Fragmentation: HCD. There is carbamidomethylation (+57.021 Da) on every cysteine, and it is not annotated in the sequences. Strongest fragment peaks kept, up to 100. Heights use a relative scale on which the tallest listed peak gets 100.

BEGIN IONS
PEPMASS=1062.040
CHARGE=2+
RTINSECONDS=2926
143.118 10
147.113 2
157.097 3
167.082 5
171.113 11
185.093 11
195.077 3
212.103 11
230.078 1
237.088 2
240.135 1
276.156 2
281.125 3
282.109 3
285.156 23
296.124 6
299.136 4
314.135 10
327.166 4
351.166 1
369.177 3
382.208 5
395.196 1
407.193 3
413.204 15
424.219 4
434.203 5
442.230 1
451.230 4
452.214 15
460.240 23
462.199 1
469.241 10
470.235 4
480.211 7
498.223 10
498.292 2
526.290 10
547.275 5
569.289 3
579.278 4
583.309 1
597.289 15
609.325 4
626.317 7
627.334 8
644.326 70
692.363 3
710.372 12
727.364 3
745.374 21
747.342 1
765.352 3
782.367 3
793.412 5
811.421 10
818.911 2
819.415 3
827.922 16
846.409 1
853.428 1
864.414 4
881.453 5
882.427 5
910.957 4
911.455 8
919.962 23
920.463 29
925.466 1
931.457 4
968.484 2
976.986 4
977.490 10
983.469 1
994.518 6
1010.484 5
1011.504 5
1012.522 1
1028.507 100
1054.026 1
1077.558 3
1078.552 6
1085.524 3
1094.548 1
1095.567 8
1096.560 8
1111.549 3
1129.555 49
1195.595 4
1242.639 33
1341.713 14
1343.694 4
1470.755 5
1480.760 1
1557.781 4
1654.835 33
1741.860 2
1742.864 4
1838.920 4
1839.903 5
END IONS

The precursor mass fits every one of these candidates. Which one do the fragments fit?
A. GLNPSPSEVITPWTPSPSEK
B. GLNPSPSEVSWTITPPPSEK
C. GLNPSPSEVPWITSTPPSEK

It is A, GLNPSPSEVITPWTPSPSEK. Compare the matched b and y ions: 26 for A, 20 for B and 21 for C.

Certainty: high, 99%
Ion assignments:
mz,ion
143.12,a_2
147.11,y_1
157.10,PS-CO internal
167.08,PS-H2O internal
171.11,b_2
185.09,PS internal
212.10,NP internal
276.16,y_2
281.13,NPS-H2O internal
285.16,b_3
296.12,PSE-H2O internal
299.14,NPS internal
314.14,PSE internal
369.18,PSPS internal
382.21,b_4
413.20,PSEV internal
442.23,y_4-H2O
451.23,b_5-H2O
452.21,b_5-NH3
460.24,y_4
469.24,b_5
498.22,PSPSE internal
526.29,PSEVI internal
547.28,y_5
597.29,PSPSEV internal
626.32,y_6-H2O
627.33,PSEVIT internal
644.33,y_6
727.36,y_7-H2O
745.37,y_7
782.37,b_8
818.91,y_15-H2O++
819.42,y_15-NH3++
827.92,y_15++
864.41,b_9-NH3
910.96,y_17-H2O++
911.46,y_17-NH3++
919.96,y_17++
920.46,y_17++ isotope
931.46,y_8
976.99,y_18++
977.49,b_10-NH3
994.52,b_10
1028.51,y_9
1077.56,b_11-H2O
1078.55,b_11-NH3
1095.57,b_11
1096.56,b_11 isotope
1111.55,y_10-H2O
1129.56,y_10
1242.64,y_11
1341.71,y_12
1470.76,y_13
1557.78,y_14
1654.84,y_15
1741.86,y_16
1742.86,b_17-H2O
1838.92,y_17